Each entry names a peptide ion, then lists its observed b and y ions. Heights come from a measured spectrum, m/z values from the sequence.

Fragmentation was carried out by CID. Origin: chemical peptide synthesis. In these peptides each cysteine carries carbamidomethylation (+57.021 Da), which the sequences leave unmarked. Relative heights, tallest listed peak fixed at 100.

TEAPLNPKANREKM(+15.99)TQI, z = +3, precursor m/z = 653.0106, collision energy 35
'231.098','10' b2
'260.160','1' y2
'302.135','6' b3
'361.208','1' y3
'383.194','1' y6++
'399.187','1' b4
'426.235','1' b8++
'461.245','1' y7++
'508.244','1' y4
'512.271','1' b5
'518.266','1' y8++
'596.825','1' b11++
'626.314','3' b6
'636.339','1' y5
'666.359','6' y11++
'723.367','5' b7
'723.380','5' y12++
'725.394','1' b13++
'765.381','1' y6
'779.922','4' y13++
'798.912','6' b14++
'828.448','100' y14++
'849.436','1' b15++
'851.462','1' b8
'863.967','93' y15++
'913.465','1' b16++
'921.482','1' y7
'922.499','1' b9
'928.488','3' y16++
'1035.525','1' y8
'1036.542','1' b10
'1106.562','1' y9
'1331.710','1' y11
'1445.753','1' y12
'1449.781','1' b13

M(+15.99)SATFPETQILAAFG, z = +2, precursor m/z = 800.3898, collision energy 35
'235.075','1' b2
'294.145','5' y3
'306.112','2' b3
'365.182','12' y4
'407.159','5' b4
'478.266','10' y5
'554.228','50' b5
'591.350','12' y6
'651.281','15' b6
'719.409','17' y7
'780.323','28' b7
'820.456','9' y8
'881.371','6' b8
'949.499','3' y9
'1009.430','16' b9
'1046.552','100' y10
'1122.514','13' b10
'1193.620','11' y11
'1235.598','25' b11
'1294.668','2' y12
'1306.635','27' b12
'1365.705','1' y13
'1377.672','39' b13
'1524.740','1' b14

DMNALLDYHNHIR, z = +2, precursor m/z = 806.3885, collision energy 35
'247.075','3' b2
'288.203','7' y2
'361.118','15' b3
'420.217','3' y6++
'425.262','16' y3
'432.155','31' b4
'477.731','5' y7++
'534.273','5' y8++
'537.240','1' b9++
'539.305','43' y4
'545.239','22' b5
'590.815','17' y9++
'594.261','1' b10++
'626.333','19' y10++
'658.323','19' b6
'676.364','47' y5
'683.355','25' y11++
'719.333','6' b12++
'748.875','70' y12++
'773.350','38' b7
'839.427','100' y6
'936.413','7' b8
'954.454','93' y7
'1067.538','82' y8
'1073.472','20' b9
'1180.622','30' y9
'1187.515','16' b10
'1251.659','8' y10
'1324.574','9' b11
'1365.702','2' y11
'1437.658','13' b12
'1496.743','1' y12

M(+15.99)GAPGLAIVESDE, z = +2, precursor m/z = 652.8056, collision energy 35
'205.064','4' b2
'263.087','3' y2
'276.101','9' b3
'350.119','11' y3
'373.154','1' b4
'430.175','1' b5
'479.162','36' y4
'543.260','24' b6
'578.230','95' y5
'614.297','21' b7
'691.314','21' y6
'727.381','100' b8
'762.352','24' y7
'826.449','54' b9
'875.436','2' y8
'932.457','1' y9
'955.492','22' b10
'1029.510','38' y10
'1042.524','6' b11
'1100.547','1' y11
'1157.551','5' b12
'1157.568','5' y12

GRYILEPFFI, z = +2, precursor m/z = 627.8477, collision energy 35
'214.130','1' b2
'279.170','8' y2
'302.184','1' b5++
'366.706','1' b6++
'377.193','1' b3
'415.232','1' b7++
'426.239','1' y3
'488.766','2' b8++
'490.277','3' b4
'523.292','42' y4
'562.300','100' b9++
'599.337','1' y9++
'603.361','10' b5
'652.334','6' y5
'732.404','43' b6
'765.418','1' y6
'829.457','1' b7
'878.502','1' y7
'976.525','14' b8
'1041.566','1' y8
'1123.594','3' b9

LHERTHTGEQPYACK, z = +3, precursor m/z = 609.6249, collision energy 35
'251.150','27' b2
'268.651','1' b4++
'271.126','1' y4++
'307.143','15' y2
'319.174','1' b5++
'319.652','1' y5++
'378.181','10' y3
'380.193','11' b3
'383.681','2' y6++
'387.704','14' b6++
'438.228','17' b7++
'448.203','1' y7++
'466.738','6' b8++
'527.237','19' y9++
'531.260','37' b9++
'536.294','6' b4
'541.244','7' y4
'595.289','82' b10++
'595.767','21' y10++
'637.342','5' b5
'638.297','79' y5
'643.815','6' b11++
'646.290','1' y11++
'724.341','18' y12++
'725.347','13' b12++
'760.866','30' b13++
'766.355','15' y6
'774.401','38' b6
'788.862','100' y13++
'840.881','31' b14++
'857.392','9' y14++
'875.448','1' b7
'895.398','6' y7
'932.470','1' b8
'952.419','21' y8
'1053.467','9' y9
'1061.512','6' b9
'1189.571','3' b10
'1190.526','2' y10
'1286.624','1' b11
'1291.574','1' y11

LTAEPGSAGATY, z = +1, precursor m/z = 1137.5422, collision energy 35
'354.166','1' y3
'411.187','1' y4
'415.219','1' b4
'482.225','1' y5
'512.271','1' b5
'569.257','2' y6
'569.293','2' b6
'626.278','1' y7
'656.325','3' b7
'723.331','100' y8
'727.362','14' b8
'784.384','5' b9
'852.373','7' y9
'855.421','25' b10
'923.411','4' y10
'956.468','21' b11
'1024.458','1' y11

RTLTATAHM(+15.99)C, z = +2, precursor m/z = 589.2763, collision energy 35
'179.048','3' y1
'258.156','1' b2
'272.166','1' b5++
'326.084','25' y2
'371.240','5' b3
'404.160','4' y7++
'426.738','61' b8++
'463.143','15' y3
'472.288','7' b4
'500.256','100' b9++
'534.180','10' y4
'543.325','12' b5
'635.228','2' y5
'644.373','6' b6
'706.265','1' y6
'715.410','32' b7
'807.312','9' y7
'852.469','48' b8
'1021.444','4' y9

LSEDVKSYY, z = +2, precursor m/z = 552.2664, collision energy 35
'182.081','25' y1
'201.123','26' b2
'330.166','3' b3
'330.174','3' y5++
'345.145','8' y2
'380.198','1' b7++
'432.177','7' y3
'445.193','17' b4
'452.208','12' y7++
'461.729','5' b8++
'495.724','6' y8++
'544.261','19' b5
'560.271','29' y4
'659.340','25' y5
'672.356','6' b6
'759.388','9' b7
'774.367','46' y6
'903.409','100' y7
'922.452','91' b8
'990.441','29' y8

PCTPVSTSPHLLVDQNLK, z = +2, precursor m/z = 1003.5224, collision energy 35
'359.138','21' b3
'374.240','5' y3
'456.191','1' b4
'502.298','32' y4
'532.745','1' b10++
'540.314','1' y9++
'555.260','15' b5
'589.287','2' b11++
'617.325','36' y5
'632.356','1' y11++
'642.292','6' b6
'645.829','1' b12++
'682.880','1' y12++
'695.363','1' b13++
'716.394','30' y6
'726.396','16' y13++
'743.339','4' b7
'752.877','2' b14++
'775.930','3' y14++
'816.906','2' b15++
'824.457','45' y15++
'829.478','50' y7
'830.371','26' b8
'873.928','14' b16++
'874.981','76' y16++
'927.424','8' b9
'930.470','27' b17++
'942.562','21' y8
'954.996','15' y17++
'1064.483','11' b10
'1079.621','15' y9
'1176.674','100' y10
'1177.567','91' b11
'1263.706','53' y11
'1290.651','30' b12
'1364.753','33' y12
'1389.719','44' b13
'1451.785','59' y13
'1504.746','61' b14
'1550.854','4' y14
'1632.805','6' b15
'1647.906','62' y15
'1746.848','1' b16
'1748.954','8' y16
'1859.932','1' b17
'1908.985','1' y17

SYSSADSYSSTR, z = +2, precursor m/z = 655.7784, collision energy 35
'251.103','20' b2
'276.167','5' y2
'338.135','12' b3
'363.199','20' y3
'408.180','1' y7++
'425.167','5' b4
'450.231','47' y4
'487.215','1' y9++
'496.204','16' b5
'530.731','40' y10++
'611.231','22' b6
'612.262','7' y11++
'613.294','29' y5
'698.263','10' b7
'700.326','38' y6
'815.353','86' y7
'861.326','15' b8
'886.390','35' y8
'948.358','11' b9
'973.422','42' y9
'1035.390','2' b10
'1060.454','100' y10
'1136.438','2' b11
'1223.517','1' y11

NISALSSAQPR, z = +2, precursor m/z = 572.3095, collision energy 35
'175.119','3' y1
'228.134','31' b2
'272.172','93' y2
'315.166','4' b3
'323.169','1' y6++
'379.711','1' y7++
'386.203','8' b4
'400.230','47' y3
'415.230','1' y8++
'458.746','6' y9++
'471.267','36' y4
'499.287','36' b5
'515.288','5' y10++
'558.299','42' y5
'586.320','15' b6
'645.331','71' y6
'673.352','13' b7
'744.389','26' b8
'758.416','34' y7
'829.453','18' y8
'872.447','89' b9
'916.485','100' y9
'969.500','2' b10
'1029.569','1' y10

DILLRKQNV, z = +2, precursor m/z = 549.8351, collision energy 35
'229.118','21' b2
'232.129','5' y2
'244.645','1' y4++
'306.197','1' b5++
'322.696','1' y5++
'342.202','22' b3
'360.188','4' y3
'370.245','1' b6++
'379.238','8' y6++
'434.274','17' b7++
'435.780','75' y7++
'455.286','2' b4
'488.283','10' y4
'491.296','46' b8++
'492.322','100' y8++
'611.388','13' b5
'644.384','19' y5
'739.482','32' b6
'757.468','32' y6
'867.541','17' b7
'870.552','24' y7
'981.584','1' b8
'983.636','1' y8

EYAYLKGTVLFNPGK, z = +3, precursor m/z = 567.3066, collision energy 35
'204.134','2' y2
'281.653','11' y5++
'293.113','4' b2
'301.187','34' y3
'338.195','66' y6++
'364.150','1' b3
'384.700','1' b6++
'387.729','14' y7++
'413.211','1' b7++
'415.230','25' y4
'438.253','2' y8++
'463.735','2' b8++
'466.764','4' y9++
'513.269','4' b9++
'527.214','4' b4
'530.811','41' y10++
'562.298','100' y5
'587.353','50' y11++
'643.345','2' b11++
'668.885','31' y12++
'675.382','77' y6
'700.366','2' b12++
'704.403','42' y13++
'748.893','2' b13++
'768.393','2' b6
'774.451','9' y7
'777.404','4' b14++
'785.935','6' y14++
'825.414','1' b7
'875.499','2' y8
'926.462','1' b8
'932.520','1' y9
'1025.530','2' b9